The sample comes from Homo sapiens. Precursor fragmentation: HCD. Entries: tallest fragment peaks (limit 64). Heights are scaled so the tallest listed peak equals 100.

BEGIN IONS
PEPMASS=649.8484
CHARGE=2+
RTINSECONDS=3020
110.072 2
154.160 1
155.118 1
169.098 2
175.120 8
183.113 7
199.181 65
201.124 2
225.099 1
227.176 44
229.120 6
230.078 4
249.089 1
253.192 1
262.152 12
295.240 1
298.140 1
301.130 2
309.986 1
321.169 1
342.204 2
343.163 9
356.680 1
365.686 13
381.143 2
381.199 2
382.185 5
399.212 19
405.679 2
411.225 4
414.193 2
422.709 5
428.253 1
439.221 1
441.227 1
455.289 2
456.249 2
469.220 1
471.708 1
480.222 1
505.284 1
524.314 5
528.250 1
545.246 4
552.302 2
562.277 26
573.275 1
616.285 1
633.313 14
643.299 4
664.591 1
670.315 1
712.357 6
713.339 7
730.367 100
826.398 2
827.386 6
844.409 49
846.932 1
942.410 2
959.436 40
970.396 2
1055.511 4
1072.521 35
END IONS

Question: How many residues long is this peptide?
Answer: The peptide has 11 residues.

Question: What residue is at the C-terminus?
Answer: R, arginine.

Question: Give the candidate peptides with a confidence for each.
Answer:
  LLLDNPAYHSR (0.99)

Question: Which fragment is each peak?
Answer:
* 110.072 = imm(H)
* 169.098 = PA internal
* 175.120 = y1
* 199.181 = a2
* 201.124 = LD-28 internal
* 225.099 = HS internal
* 227.176 = b2
* 229.120 = LD internal
* 230.078 = DN internal
* 262.152 = y2
* 301.130 = YH internal
* 342.204 = LLD internal
* 343.163 = LDN internal
* 356.680 = y6-18^2
* 365.686 = y6^2
* 381.199 = y3-18
* 382.185 = y3-17
* 399.212 = y3
* 414.193 = y7-17^2
* 422.709 = y7^2
* 455.289 = b4
* 456.249 = LLDN internal
* 469.220 = PAYH internal
* 471.708 = y8-17^2
* 480.222 = y8^2
* 528.250 = y9-17^2
* 545.246 = y4-17
* 552.302 = b5-17
* 562.277 = y4
* 616.285 = y5-17
* 633.313 = y5
* 712.357 = y6-18
* 713.339 = y6-17
* 730.367 = y6
* 826.398 = y7-18
* 827.386 = y7-17
* 844.409 = y7
* 942.410 = y8-17
* 959.436 = y8
* 1072.521 = y9